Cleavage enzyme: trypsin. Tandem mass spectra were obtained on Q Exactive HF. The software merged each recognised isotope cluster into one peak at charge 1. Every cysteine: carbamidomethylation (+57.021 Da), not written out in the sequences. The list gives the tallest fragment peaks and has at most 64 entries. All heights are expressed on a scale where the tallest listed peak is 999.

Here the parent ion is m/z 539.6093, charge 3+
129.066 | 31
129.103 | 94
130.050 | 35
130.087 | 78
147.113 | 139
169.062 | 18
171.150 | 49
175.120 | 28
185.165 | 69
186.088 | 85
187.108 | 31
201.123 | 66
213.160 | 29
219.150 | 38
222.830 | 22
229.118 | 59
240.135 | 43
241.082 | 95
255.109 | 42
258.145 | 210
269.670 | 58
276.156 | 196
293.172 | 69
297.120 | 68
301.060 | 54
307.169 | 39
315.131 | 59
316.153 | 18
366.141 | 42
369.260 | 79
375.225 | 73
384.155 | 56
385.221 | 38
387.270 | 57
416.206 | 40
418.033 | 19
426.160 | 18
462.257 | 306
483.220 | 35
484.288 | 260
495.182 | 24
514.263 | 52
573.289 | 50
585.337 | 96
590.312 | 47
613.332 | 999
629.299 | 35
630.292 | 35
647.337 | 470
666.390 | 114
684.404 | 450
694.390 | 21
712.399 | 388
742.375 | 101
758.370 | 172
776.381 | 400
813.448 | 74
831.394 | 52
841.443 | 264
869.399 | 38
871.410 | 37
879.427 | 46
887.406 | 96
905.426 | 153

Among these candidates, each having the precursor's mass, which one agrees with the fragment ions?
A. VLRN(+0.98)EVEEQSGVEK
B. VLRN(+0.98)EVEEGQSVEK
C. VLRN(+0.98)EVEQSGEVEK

VLRN(+0.98)EVEEGQSVEK, listed as B. Matched b and y fragment ions: 13 for A, 15 for B and 12 for C.

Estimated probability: 0.99
Peak annotations: y1 (147.113); y2 (276.156); y3 (375.225); y4 (462.257); y5 (590.312); y6 (647.337); y7 (776.381); y8 (905.426); b2 (213.160); b3 (369.260); b4 (484.288); b5 (613.332); b5^2 (307.169); b6 (712.399); b7 (841.443); y1-H2O (129.103); y1-NH3 (130.087); y2-H2O (258.145); y5-NH3 (573.289); y7-H2O (758.370); y8-H2O (887.406); b6-H2O (694.390); a2 (185.165); a5 (585.337); a6 (684.404); a7 (813.448); int. GQ (186.088); int. SV (187.108); int. EV-CO (201.123); int. EV (229.118); int. EGQ-H2O (297.120); int. EGQ (315.131); int. SVE (316.153); int. LRN(+0.98) (385.221); int. LRN(+0.98)E (514.263)